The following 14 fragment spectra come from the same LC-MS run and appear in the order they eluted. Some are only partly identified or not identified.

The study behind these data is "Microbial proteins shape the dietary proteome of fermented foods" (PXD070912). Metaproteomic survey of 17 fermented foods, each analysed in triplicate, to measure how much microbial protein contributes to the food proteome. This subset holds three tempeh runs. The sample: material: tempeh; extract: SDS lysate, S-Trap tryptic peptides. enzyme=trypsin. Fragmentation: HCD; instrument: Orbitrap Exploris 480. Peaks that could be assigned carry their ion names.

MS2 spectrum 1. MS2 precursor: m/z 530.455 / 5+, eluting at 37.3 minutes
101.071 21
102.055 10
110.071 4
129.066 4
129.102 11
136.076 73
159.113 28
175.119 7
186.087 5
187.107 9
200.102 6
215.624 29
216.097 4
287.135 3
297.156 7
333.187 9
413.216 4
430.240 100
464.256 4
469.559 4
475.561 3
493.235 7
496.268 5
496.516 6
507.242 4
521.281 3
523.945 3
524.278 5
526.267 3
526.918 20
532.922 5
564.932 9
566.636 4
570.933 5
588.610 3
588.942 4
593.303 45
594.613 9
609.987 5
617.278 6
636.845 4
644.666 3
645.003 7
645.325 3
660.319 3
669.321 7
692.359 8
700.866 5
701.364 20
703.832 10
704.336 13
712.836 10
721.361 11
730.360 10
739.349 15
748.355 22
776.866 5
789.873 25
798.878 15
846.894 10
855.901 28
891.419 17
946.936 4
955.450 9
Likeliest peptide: unassigned
Measured neutral mass: 2647.239 Da

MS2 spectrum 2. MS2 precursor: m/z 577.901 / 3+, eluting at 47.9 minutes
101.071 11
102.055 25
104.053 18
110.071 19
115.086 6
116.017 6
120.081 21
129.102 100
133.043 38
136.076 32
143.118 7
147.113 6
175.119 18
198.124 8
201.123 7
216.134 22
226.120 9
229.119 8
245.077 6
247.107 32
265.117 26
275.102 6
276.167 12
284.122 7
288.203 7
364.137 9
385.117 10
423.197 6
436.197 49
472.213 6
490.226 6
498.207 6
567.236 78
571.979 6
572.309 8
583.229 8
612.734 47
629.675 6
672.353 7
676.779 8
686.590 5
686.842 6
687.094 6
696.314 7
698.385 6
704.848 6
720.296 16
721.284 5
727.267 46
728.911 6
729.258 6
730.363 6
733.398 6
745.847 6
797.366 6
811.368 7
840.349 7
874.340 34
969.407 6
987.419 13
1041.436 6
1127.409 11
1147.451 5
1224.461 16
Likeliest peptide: unassigned
Measured neutral mass: 1730.681 Da

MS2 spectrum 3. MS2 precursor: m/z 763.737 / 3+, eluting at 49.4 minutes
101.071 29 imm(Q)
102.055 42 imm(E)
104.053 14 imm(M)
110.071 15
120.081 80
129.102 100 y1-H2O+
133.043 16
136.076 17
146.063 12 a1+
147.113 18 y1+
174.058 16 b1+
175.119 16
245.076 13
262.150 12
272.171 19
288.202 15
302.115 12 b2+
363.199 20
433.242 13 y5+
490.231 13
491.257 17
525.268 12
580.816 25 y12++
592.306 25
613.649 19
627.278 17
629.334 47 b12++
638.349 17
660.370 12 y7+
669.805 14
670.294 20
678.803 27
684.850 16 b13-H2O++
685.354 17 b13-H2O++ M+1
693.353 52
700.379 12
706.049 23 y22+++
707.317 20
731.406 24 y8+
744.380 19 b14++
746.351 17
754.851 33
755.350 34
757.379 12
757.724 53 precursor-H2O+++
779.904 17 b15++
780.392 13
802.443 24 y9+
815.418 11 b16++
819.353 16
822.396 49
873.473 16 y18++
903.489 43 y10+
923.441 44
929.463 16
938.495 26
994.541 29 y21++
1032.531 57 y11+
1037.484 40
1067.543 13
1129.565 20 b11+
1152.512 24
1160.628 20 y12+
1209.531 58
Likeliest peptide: (ac)-MQGGKKAGESIKETAANIGASAK
Conf.: near certain
Lower-ranked matches: none in contention
PTMs: acetylation on the N-terminus; Molecular formula: C95H165N29O34S; Monoisotopic mass: 2288.1794 Da; Measured neutral mass: 2288.189 Da
Probable second peptide in the scan: LGFGDNTETTQTSR/2 at m/z 763.86, with y1+ at 175.119, y2+ at 262.150, y3+ at 363.199, b5+ at 490.231, y4+ at 491.257, y5+ at 592.306, y6+ at 693.353, y7+ at 822.396, y8+ at 923.441, y9+ at 1037.484, y10+ at 1152.512, y11+ at 1209.531

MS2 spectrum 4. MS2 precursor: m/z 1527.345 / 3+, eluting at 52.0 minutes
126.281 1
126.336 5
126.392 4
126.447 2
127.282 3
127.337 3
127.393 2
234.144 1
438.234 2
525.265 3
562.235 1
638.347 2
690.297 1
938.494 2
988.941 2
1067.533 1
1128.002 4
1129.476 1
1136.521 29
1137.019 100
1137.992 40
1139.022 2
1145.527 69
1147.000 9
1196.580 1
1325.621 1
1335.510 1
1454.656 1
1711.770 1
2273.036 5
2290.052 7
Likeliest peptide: not identified
Measured neutral mass: 4579.013 Da

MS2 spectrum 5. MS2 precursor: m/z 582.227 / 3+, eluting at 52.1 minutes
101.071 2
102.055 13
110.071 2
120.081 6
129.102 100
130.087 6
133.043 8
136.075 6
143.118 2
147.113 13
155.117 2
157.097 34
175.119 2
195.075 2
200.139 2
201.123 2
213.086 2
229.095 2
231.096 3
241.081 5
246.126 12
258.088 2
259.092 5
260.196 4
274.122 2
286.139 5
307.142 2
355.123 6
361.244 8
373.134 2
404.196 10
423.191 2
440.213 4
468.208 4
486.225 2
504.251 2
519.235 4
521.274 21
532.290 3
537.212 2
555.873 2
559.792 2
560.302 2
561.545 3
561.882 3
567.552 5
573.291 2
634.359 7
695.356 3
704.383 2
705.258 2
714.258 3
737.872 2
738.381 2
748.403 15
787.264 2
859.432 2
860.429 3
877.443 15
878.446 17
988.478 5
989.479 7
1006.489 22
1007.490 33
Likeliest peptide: no peptide assigned
Measured neutral mass: 1743.659 Da

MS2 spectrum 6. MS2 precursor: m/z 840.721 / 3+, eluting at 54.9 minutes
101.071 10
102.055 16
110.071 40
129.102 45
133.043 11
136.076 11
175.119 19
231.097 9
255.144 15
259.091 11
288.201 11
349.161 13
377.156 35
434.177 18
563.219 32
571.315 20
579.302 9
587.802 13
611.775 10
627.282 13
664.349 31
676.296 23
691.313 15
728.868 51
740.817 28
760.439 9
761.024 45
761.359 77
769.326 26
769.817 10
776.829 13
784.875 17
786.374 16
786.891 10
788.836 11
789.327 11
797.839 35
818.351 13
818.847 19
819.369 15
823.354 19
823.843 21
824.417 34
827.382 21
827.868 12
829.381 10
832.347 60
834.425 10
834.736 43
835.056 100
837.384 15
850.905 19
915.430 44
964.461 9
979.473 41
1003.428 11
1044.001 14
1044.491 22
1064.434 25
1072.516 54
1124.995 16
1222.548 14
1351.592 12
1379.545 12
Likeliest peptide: not identified
Measured neutral mass: 2519.141 Da

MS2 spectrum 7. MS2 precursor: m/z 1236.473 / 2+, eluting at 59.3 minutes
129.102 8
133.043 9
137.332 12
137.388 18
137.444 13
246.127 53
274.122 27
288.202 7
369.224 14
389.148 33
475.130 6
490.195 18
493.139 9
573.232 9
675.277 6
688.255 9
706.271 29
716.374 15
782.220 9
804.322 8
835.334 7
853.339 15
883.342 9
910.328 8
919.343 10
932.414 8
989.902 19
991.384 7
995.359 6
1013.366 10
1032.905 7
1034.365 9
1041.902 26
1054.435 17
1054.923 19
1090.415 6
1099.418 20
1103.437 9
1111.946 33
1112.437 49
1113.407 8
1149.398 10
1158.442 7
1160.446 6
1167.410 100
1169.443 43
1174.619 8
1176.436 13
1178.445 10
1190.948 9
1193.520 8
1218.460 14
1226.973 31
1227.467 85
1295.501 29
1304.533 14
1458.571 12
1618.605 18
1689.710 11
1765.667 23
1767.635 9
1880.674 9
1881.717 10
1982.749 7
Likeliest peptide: none found
Measured neutral mass: 2470.931 Da
Seems to contain ions of: C(cam)LDTTDFC(cam)YKPC(cam)KSSDEDDD/2 at m/z 1235.97, with b2+ at 274.122, b3+ at 389.148, b4+ at 490.195, y4+ at 493.139, b6+ at 706.271, b7+ at 853.339, y8+ at 910.328, b8+ at 1013.366, y10+ at 1167.410, b9+ at 1176.436, y11+ at 1295.501, b10+ at 1304.533, y12+ at 1458.571, y13+ at 1618.605, b13+ at 1689.710, y14+ at 1765.667

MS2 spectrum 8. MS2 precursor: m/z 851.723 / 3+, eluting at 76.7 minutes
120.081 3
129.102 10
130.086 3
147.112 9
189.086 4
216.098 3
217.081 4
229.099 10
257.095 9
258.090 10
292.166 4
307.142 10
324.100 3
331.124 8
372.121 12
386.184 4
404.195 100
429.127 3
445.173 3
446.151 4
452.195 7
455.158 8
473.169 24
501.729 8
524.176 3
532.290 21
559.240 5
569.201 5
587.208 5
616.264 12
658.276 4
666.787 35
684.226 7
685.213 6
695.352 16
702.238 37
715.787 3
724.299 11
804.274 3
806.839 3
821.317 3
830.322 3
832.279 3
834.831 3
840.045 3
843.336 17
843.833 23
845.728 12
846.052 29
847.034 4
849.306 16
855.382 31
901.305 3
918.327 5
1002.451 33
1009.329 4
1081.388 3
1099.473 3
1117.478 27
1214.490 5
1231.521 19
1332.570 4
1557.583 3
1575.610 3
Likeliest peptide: no reliable match
Measured neutral mass: 2552.147 Da

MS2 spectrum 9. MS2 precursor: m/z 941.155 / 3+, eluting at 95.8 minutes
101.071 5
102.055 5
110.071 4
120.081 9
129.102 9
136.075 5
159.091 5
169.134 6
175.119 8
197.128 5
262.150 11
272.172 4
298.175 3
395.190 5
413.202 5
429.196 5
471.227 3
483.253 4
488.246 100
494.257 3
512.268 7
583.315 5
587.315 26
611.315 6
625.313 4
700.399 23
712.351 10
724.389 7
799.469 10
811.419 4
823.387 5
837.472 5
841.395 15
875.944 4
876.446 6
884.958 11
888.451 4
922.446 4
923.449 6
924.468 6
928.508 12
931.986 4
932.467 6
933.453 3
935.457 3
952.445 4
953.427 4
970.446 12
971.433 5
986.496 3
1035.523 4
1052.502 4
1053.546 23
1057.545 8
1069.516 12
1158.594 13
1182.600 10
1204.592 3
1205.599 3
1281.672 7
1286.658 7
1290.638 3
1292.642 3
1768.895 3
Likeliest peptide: unknown
Measured neutral mass: 2820.443 Da

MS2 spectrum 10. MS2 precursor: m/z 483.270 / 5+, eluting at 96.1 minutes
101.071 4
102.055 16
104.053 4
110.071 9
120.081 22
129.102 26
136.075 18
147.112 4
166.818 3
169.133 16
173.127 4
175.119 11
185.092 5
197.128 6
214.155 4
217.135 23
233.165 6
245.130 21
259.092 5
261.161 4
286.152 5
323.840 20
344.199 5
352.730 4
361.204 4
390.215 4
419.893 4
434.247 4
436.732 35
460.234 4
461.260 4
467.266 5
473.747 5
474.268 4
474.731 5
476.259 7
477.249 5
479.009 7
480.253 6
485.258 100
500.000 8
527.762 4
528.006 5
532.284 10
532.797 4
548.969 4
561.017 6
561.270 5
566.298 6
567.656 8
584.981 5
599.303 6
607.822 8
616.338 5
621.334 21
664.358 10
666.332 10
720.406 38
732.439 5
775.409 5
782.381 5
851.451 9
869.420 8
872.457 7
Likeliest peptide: no peptide assigned
Measured neutral mass: 2411.314 Da

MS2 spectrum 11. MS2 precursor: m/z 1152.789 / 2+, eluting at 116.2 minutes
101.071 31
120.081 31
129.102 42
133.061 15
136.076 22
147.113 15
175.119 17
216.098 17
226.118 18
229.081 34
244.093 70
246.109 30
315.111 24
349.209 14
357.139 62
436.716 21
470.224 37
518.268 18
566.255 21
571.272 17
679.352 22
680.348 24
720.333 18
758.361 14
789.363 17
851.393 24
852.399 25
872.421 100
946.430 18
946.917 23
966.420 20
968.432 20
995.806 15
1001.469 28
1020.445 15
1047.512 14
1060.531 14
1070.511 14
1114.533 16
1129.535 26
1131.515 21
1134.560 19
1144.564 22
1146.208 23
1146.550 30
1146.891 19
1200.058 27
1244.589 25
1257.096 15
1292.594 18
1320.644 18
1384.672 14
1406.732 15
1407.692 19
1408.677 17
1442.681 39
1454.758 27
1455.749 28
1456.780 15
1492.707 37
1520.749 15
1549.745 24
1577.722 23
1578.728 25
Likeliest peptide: unidentified
Measured neutral mass: 2303.563 Da

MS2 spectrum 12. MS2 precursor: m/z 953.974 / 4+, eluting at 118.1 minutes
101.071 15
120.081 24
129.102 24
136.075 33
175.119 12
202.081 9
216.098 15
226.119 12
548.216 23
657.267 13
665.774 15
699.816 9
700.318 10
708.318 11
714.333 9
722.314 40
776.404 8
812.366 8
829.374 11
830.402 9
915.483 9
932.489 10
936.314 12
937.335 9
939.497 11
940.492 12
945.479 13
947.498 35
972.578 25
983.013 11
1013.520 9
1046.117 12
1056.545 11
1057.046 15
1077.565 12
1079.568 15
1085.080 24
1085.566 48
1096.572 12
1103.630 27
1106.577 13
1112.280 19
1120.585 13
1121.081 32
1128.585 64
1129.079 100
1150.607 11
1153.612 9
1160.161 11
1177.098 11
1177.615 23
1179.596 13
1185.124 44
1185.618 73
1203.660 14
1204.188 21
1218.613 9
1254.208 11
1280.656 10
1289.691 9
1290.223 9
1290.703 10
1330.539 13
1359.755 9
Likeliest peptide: no confident match
Measured neutral mass: 3811.867 Da

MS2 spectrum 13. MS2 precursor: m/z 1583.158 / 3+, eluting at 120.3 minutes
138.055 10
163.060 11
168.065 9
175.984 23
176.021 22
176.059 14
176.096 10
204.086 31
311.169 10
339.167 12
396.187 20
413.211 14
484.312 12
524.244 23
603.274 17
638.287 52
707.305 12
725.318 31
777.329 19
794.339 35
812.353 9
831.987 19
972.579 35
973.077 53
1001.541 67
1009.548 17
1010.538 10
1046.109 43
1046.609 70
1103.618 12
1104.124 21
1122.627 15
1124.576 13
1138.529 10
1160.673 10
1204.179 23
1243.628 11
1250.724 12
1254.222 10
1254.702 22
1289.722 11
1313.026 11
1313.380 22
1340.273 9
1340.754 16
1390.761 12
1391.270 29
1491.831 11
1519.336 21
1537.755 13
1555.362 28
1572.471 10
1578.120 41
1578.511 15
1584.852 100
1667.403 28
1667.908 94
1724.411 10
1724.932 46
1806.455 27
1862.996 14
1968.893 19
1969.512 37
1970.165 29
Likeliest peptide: none found
Measured neutral mass: 4746.452 Da

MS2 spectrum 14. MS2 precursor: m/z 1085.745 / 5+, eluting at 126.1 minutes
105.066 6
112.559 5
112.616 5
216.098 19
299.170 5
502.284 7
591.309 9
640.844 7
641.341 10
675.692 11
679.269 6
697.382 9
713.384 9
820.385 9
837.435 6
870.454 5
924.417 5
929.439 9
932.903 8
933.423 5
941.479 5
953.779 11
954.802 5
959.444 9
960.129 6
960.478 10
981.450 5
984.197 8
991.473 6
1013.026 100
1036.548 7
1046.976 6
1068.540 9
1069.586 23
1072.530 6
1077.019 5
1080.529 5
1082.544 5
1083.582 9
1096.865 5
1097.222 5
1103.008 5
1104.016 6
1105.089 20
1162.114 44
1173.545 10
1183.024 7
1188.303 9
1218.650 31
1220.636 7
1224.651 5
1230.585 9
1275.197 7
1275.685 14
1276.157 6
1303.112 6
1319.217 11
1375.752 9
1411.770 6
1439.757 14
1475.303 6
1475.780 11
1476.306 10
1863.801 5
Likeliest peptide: none found
Measured neutral mass: 5423.689 Da